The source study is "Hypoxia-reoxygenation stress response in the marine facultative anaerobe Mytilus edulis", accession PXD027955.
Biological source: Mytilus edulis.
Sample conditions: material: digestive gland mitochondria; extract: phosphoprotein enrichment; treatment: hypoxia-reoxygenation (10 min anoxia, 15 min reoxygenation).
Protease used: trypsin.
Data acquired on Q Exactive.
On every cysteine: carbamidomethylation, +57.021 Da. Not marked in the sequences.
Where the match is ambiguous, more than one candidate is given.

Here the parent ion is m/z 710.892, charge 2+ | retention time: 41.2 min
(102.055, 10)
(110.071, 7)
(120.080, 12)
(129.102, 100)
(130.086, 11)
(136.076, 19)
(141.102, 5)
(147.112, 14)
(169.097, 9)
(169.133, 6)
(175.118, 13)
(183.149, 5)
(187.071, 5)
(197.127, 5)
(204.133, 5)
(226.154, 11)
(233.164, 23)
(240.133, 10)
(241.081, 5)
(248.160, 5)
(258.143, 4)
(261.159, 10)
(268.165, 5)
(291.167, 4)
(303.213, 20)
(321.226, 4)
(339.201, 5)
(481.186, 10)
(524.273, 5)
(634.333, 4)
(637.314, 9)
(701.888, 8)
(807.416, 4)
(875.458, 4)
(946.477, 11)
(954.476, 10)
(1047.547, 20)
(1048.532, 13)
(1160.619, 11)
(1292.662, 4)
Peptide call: KPIQFAVTSGTSGK 0.99
Modified residues: none | Calculated monoisotopic mass: 1419.7722 Da | Matched intensity: 46% | Bonds covered: 8 of 13 | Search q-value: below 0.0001
Matched peaks:
ion	m/z
y1	147.11
y2	204.13
y3	291.17
y7	637.31
y9	807.42
y10	954.48
y13	1292.66
b2	226.15
y1-H2O	129.10
y1-NH3	130.09
b3-H2O	321.23
precursor-H2O(2+)	701.89
internal PIQ	339.20
immonium F	120.08